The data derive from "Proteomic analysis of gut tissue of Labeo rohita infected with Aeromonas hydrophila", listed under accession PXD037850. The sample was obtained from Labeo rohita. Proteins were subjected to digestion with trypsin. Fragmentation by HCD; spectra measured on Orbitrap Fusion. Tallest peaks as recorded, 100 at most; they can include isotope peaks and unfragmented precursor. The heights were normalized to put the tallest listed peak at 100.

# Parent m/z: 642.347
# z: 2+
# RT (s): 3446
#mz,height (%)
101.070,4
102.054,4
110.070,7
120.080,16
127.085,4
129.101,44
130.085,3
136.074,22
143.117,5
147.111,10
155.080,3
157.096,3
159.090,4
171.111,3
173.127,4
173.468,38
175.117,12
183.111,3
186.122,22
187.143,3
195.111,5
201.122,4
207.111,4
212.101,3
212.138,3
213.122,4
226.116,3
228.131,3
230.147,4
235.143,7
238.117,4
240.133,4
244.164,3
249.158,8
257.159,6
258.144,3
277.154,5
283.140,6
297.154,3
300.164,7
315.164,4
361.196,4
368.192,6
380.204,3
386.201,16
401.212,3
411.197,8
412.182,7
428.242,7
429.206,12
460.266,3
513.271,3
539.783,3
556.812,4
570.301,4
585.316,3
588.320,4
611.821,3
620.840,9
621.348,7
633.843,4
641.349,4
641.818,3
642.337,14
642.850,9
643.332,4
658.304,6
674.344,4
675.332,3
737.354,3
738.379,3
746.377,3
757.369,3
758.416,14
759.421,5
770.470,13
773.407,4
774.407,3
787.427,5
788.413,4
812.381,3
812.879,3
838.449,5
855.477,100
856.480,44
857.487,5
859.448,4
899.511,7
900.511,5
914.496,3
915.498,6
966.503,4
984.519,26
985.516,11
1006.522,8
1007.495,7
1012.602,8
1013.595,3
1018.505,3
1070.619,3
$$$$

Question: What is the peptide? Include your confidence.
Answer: (carb)-AGKEPGLQVWR
ID confidence: good

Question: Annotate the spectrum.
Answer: 175.117 y1 +R; 361.196 y2 +W; 460.266 y3 +V; 588.320 y4 +Q; 758.416 y6 +GL; 855.477 y7 +P; 428.242 y7²⁺; 984.519 y8 +E; 556.812 y9²⁺ +K; 585.316 y10²⁺ +G; 300.164 b3 +(carb)-AGK; 429.206 b4 +E; 838.449 y7-NH3; 966.503 y8-H2O; 283.140 b3-NH3; 411.197 b4-H2O; 412.182 b4-NH3; 401.212 a4; 642.337 precursor²⁺; 297.154 internal-GKE-H2O; 315.164 internal-GKE; 101.070 immonium Q; 102.054 immonium E; 159.090 immonium W; 759.421 y6+i; 856.480 y7+i; 857.487 y7+2i; 985.516 y8+i